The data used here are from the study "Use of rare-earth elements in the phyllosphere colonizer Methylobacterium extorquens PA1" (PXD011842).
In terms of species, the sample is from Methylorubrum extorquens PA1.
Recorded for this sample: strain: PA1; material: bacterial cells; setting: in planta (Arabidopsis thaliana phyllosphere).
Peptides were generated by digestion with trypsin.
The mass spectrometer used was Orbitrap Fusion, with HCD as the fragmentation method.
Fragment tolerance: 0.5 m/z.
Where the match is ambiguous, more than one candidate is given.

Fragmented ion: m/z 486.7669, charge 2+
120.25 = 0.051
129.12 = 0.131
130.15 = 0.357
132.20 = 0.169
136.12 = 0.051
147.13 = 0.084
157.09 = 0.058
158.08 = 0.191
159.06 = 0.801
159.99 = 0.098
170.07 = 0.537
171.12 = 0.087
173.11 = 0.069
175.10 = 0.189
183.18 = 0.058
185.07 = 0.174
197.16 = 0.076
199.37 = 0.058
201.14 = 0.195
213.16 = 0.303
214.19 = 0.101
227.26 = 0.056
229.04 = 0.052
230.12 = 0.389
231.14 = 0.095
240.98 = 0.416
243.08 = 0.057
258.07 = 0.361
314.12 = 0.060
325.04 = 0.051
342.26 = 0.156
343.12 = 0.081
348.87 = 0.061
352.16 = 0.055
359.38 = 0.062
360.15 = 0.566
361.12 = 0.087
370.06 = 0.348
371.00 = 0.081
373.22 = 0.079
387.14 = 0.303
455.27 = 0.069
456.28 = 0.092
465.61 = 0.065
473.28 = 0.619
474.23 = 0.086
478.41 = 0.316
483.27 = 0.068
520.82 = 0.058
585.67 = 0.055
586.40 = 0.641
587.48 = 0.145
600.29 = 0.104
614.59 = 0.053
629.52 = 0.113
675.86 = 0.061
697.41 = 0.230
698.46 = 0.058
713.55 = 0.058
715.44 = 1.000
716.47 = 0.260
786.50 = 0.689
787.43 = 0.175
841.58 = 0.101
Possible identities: {"WAELLGQR": "very strong, 99%"}
Bonds covered: 6 of 7 | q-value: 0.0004 | From protein: Maltokinase (treS, A0A1S1P8L9) | Residues: 839-846 | Observed mass: 971.519 Da | Residues the ladder does not order: G6-Q7
Interpreted peaks:
120.25 = 0.051 <?>
129.12 = 0.131 <?>
130.15 = 0.357 <?>
132.20 = 0.169 <?>
136.12 = 0.051 <?>
147.13 = 0.084 <?>
157.09 = 0.058 <y1-18>
158.08 = 0.191 <y1-17>
159.06 = 0.801 <?>
159.99 = 0.098 <?>
170.07 = 0.537 <?>
171.12 = 0.087 <?>
173.11 = 0.069 <?>
175.10 = 0.189 <y1>
183.18 = 0.058 <?>
185.07 = 0.174 <?>
197.16 = 0.076 <?>
199.37 = 0.058 <?>
201.14 = 0.195 <?>
213.16 = 0.303 <?>
214.19 = 0.101 <?>
227.26 = 0.056 <?>
229.04 = 0.052 <?>
230.12 = 0.389 <a2>
231.14 = 0.095 <?>
240.98 = 0.416 <?>
243.08 = 0.057 <?>
258.07 = 0.361 <b2>
314.12 = 0.060 <?>
325.04 = 0.051 <?>
342.26 = 0.156 <y3-18>
343.12 = 0.081 <?>
348.87 = 0.061 <?>
352.16 = 0.055 <?>
359.38 = 0.062 <?>
360.15 = 0.566 <y3>
361.12 = 0.087 <y3 iso1>
370.06 = 0.348 <?>
371.00 = 0.081 <?>
373.22 = 0.079 <?>
387.14 = 0.303 <b3>
455.27 = 0.069 <y4-18>
456.28 = 0.092 <y4-17>
465.61 = 0.065 <?>
473.28 = 0.619 <y4>
474.23 = 0.086 <y4 iso1>
478.41 = 0.316 <?>
483.27 = 0.068 <?>
520.82 = 0.058 <?>
585.67 = 0.055 <?>
586.40 = 0.641 <y5>
587.48 = 0.145 <y5 iso1>
600.29 = 0.104 <?>
614.59 = 0.053 <?>
629.52 = 0.113 <?>
675.86 = 0.061 <?>
697.41 = 0.230 <y6-18>
698.46 = 0.058 <?>
713.55 = 0.058 <?>
715.44 = 1.000 <y6>
716.47 = 0.260 <y6 iso1>
786.50 = 0.689 <y7>
787.43 = 0.175 <y7 iso1>
841.58 = 0.101 <?>